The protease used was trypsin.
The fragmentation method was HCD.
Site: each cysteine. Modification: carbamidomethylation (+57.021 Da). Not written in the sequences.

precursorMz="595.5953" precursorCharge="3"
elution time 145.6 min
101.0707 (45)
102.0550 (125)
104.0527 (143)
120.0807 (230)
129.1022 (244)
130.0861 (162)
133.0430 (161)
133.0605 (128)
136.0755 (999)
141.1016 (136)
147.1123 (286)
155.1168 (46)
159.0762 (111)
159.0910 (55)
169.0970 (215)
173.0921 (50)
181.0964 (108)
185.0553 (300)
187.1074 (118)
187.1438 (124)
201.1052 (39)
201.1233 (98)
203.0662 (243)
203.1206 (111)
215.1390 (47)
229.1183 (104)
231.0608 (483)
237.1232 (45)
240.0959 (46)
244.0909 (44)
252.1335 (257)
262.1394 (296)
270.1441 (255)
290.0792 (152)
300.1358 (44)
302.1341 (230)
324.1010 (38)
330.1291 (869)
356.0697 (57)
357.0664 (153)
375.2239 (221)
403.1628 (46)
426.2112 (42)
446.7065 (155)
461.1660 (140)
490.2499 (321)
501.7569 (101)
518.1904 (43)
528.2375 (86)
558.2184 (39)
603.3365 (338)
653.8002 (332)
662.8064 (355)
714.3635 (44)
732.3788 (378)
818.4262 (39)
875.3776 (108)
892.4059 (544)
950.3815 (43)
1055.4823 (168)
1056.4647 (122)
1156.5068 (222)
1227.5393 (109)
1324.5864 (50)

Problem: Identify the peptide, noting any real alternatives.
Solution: DDVMPATYCEIDLDK (confident)

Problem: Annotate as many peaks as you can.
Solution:
- y1+ +K, 147.1123
- y2+ +D, 262.1394
- y3+ +L, 375.2239
- y4+ +D, 490.2499
- y5+ +I, 603.3365
- y6+ +E, 732.3788
- y7+ +C, 892.4059
- y7++, 446.7065
- y8+ +Y, 1055.4823
- y8++, 528.2375
- y9+ +T, 1156.5068
- y10+ +A, 1227.5393
- y11++ +P, 662.8064
- b2+ +DD, 231.0608
- b3+ +V, 330.1291
- b4+ +M, 461.1660
- b5+ +P, 558.2184
- y1-H2O+, 129.1022
- y1-NH3+, 130.0861
- y6-H2O+, 714.3635
- y11-H2O++, 653.8002
- a2+, 203.0662
- a3+, 302.1341
- internal PA-CO, 141.1016
- internal PA, 169.0970
- internal AT, 173.0921
- internal ID-CO, 201.1233
- internal ID, 229.1183
- internal PAT-H2O, 252.1335
- internal PAT, 270.1441
- internal CE, 290.0792
- internal MPA, 300.1358
- internal YC, 324.1010
- internal CEI, 403.1628
- internal CEID, 518.1904
- immonium E, 102.0550
- immonium M, 104.0527
- immonium C(cam), 133.0430
- immonium Y, 136.0755

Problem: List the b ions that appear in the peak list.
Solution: b2, b3, b4 and b5.

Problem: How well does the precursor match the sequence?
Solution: The error is -0.2 ppm relative to the theoretical m/z of 595.5954.

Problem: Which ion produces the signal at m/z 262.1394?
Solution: The peak at m/z 262.1394 comes from y2+, that is, the last 2 residues (DK), charge 1+.

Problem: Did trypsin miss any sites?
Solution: None were missed.